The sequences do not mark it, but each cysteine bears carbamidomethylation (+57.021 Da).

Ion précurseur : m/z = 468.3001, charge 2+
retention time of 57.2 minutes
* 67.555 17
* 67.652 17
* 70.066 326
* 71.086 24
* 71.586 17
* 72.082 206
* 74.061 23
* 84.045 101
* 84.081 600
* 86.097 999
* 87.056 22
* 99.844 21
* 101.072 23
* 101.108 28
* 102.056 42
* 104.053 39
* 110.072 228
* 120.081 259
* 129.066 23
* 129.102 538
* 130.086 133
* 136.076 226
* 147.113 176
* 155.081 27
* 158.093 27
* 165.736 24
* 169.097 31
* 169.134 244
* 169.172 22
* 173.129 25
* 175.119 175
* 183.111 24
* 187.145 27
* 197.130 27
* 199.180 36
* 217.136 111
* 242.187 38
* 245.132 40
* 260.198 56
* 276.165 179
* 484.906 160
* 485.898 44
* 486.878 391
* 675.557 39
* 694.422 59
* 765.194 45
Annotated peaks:
- y1 +K, 147.113
- y2 +L, 260.198
- y6, 694.422
- b2 +KL, 242.187
- y1-18, 129.102
- y1-17, 130.086
- a1, 101.108
- immonium K-17, 84.081
- immonium L/I, 86.097
- immonium F, 120.081
Ranked matches:
- KLFSSLLK [highly likely, 85%]
PTMs: none
Formula: C45H78N10O11
Calculated monoisotopic mass: 934.5852 Da
Cleavages seen: 3 of 7
Observed mass: 934.586 Da
Order not fixed by the main ion series: K1-L2, F3-L6

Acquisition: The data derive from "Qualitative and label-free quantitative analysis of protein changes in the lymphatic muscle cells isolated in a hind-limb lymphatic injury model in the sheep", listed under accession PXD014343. Organism: Ovis aries. Sample details: material: primary lymphatic muscle cells (cultured); medium: DMEM high glucose with 10% fetal bovine serum; pooling: cells pooled from three sheep by leg of origin. Proteolysis was carried out with trypsin. Data acquired on Q Exactive.